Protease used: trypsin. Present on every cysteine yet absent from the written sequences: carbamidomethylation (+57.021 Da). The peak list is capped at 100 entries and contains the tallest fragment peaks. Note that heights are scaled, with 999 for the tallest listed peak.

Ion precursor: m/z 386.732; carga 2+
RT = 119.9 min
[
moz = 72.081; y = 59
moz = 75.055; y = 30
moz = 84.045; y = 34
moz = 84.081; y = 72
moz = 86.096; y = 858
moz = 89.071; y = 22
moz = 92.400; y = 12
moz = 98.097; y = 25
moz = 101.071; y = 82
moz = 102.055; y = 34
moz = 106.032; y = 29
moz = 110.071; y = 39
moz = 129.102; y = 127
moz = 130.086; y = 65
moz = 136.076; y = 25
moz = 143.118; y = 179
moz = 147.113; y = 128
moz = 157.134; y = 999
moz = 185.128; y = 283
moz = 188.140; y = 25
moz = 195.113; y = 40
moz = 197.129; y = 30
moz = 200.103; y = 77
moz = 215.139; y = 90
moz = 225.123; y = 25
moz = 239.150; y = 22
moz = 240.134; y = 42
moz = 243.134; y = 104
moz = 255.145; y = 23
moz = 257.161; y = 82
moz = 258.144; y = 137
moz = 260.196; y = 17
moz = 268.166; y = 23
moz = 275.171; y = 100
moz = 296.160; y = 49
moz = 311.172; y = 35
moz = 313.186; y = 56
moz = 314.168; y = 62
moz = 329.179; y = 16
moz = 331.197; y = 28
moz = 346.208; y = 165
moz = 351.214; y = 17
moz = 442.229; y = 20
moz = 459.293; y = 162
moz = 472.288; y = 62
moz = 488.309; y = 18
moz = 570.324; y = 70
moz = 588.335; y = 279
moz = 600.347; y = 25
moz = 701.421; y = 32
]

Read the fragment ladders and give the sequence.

From precursor m/z 386.732 and charge 2+, the neutral mass comes to 771.449 Da.

For the y series, read from the C-terminus and start from water plus a proton (19.018):
y1 147.113: +128.095 = K
y2 275.171: +128.058 = Q
y3 346.208: +71.037 = A
y4 459.293: +113.085 = L/I
y5 588.335: +129.042 = E
y6 701.421: +113.086 = L/I
Spacing between the final y ion and MH+: 71.04 = A

b series, read from the N-terminus, beginning at a proton (1.007):
b2 185.128: +184.121 = possibly A + L/I
b3 314.168: +129.040 = E

The peptide comes out as ALELAQK, calculated mass 771.449 Da. The mass differences alone cannot distinguish L from I.

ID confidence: very strong
Fragment ions:
ion	m/z
Imm-E-H2O	84.045
Imm-K-NH3	84.081
Imm-L/I	86.096
Imm-Q	101.071
Imm-E	102.055
y1-H2O	129.102
y1-NH3	130.086
y1	147.113
a2	157.134
b2	185.128
internal AQ	200.103
internal LE-CO	215.139
internal LE-H2O	225.123
internal LE	243.134
y2-H2O	257.161
y2-NH3	258.144
y2	275.171
b3-H2O	296.160
internal LAQ	313.186
b3	314.168
y3-NH3	329.179
y3	346.208
y6²⁺	351.214
internal ELAQ	442.229
y4	459.293
y5-H2O	570.324
y5	588.335
y6	701.421